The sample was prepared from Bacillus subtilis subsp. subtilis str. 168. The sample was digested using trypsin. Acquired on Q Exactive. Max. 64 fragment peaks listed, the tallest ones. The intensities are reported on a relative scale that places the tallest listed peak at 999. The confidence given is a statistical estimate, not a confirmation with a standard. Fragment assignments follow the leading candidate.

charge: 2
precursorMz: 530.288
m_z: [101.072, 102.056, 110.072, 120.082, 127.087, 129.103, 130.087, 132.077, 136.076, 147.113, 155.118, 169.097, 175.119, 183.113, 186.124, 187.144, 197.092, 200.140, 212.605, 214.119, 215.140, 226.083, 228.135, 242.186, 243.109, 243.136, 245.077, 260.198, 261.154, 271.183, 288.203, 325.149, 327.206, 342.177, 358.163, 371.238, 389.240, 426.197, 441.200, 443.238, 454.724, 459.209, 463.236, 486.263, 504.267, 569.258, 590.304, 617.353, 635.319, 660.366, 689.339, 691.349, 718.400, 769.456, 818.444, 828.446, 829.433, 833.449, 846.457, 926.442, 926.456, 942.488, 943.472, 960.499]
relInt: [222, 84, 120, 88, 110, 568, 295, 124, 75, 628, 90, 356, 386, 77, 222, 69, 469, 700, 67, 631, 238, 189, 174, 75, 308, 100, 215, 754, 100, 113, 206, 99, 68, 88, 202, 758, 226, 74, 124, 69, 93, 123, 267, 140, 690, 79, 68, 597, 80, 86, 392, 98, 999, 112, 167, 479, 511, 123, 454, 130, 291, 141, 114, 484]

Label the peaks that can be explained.
* 101.07 = Imm-Q
* 102.06 = Imm-E
* 129.10 = y1-H2O
* 130.09 = y1-NH3
* 147.11 = y1
* 186.12 = a2
* 187.14 = TI-CO internal
* 197.09 = b2-NH3
* 214.12 = b2
* 215.14 = TI internal
* 242.19 = y2-H2O
* 243.11 = NQ internal
* 243.14 = EL internal
* 245.08 = DE internal
* 260.20 = y2
* 325.15 = b3-NH3
* 342.18 = b3
* 358.16 = IDE internal
* 389.24 = y3
* 426.20 = b4-NH3
* 459.21 = TIDE internal
* 504.27 = y4
* 617.35 = y5
* 718.40 = y6
* 828.45 = y7-H2O
* 829.43 = y7-NH3
* 846.46 = y7
* 942.49 = y8-H2O
* 943.47 = y8-NH3
* 960.50 = y8

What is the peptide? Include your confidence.
VNQTIDELK [99%]

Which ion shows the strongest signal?
The signal at m/z 718.400 corresponds to y6, namely the last 6 residues (TIDELK), charge 1+.

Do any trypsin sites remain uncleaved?
Missed sites: 0.

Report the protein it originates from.
Uncharacterized oxidoreductase YvaG (yvaG, O32229), residues 44 to 52.